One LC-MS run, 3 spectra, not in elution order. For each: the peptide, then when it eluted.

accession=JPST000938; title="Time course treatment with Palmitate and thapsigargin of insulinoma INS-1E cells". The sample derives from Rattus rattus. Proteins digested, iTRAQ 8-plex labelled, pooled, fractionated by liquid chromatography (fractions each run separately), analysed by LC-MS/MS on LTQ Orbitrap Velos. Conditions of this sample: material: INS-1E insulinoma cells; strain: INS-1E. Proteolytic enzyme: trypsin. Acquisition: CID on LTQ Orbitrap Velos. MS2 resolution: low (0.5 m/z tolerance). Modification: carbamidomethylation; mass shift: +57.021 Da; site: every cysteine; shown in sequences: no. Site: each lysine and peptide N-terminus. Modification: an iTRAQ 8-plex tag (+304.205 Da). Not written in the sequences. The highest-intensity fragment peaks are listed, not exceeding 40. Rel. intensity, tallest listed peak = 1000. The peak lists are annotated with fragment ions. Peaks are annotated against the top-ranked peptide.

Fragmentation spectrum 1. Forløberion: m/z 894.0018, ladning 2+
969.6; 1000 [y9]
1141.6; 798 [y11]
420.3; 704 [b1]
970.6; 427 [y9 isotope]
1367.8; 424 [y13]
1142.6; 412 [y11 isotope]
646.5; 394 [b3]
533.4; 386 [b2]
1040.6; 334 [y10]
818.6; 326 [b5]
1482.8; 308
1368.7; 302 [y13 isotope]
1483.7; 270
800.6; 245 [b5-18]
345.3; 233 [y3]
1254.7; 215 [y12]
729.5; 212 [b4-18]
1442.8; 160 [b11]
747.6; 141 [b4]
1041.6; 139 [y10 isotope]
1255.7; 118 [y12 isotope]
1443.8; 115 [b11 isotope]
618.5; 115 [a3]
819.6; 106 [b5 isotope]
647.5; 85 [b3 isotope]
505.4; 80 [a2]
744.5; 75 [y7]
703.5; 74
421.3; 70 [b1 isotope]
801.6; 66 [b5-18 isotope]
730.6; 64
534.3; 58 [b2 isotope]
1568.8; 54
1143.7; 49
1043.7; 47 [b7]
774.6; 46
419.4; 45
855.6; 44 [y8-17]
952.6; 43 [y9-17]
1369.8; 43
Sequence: DLITAPQGQVDLGR 99%
tR = 58.8 min

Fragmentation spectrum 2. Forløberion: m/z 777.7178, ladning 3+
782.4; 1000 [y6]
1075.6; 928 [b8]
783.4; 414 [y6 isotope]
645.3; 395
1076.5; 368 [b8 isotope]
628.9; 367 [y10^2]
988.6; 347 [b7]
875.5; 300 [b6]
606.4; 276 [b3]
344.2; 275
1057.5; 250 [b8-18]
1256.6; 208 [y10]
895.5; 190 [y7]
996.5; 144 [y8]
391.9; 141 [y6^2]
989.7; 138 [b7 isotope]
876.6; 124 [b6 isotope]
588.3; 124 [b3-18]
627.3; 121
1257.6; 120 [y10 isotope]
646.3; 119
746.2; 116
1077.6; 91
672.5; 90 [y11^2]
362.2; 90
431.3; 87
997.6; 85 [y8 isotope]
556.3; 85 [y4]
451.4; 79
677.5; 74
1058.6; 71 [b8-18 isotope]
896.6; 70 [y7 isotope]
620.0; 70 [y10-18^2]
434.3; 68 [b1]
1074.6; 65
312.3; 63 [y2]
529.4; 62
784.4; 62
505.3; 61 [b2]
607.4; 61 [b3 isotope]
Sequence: EATPGDISPYTIPEEDRH 99%
tR = 54.8 min

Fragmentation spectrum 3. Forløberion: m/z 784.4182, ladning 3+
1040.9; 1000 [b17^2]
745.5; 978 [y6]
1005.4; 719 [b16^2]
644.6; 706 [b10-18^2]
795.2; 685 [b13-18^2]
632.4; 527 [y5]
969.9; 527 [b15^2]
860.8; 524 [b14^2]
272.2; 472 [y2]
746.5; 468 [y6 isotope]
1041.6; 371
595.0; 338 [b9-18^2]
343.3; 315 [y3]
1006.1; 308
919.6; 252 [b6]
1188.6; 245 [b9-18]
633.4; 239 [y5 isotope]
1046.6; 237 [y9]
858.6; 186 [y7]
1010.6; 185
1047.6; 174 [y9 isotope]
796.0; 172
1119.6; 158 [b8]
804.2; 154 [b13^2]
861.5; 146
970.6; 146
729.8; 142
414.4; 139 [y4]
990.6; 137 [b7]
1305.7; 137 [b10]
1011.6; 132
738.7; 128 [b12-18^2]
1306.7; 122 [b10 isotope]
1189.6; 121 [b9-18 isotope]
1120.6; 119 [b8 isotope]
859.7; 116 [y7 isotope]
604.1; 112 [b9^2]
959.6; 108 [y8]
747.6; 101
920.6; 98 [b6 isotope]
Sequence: ELDSGLAESVSTLIW[+31.9898]AAPR 90%
tR = 88.9 min